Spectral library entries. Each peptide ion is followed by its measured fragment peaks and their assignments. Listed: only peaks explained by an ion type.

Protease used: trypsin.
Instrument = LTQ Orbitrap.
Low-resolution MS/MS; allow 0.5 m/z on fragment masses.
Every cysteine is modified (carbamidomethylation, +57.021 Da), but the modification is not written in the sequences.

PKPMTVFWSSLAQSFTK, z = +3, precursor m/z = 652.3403
226.13	15 (b2)
482.36	30 (y4)
581.63	21 (b10^2+)
628.95	16 (b11-H2O^2+)
638.16	78 (b11^2+)
681.48	100 (y6)
682.55	19 (y6 M+1)
737.74	23 (b13^2+)
781.28	25 (b14^2+)
794.62	36 (y7)
801.57	13 (b7)
854.60	35 (b15^2+)
856.58	14 (y15-H2O^2+)
865.59	30 (y15^2+)
881.63	32 (y8)
896.13	20 (b16-H2O^2+)
905.25	37 (b16^2+)
968.48	30 (y9)
Estimated confidence: 99%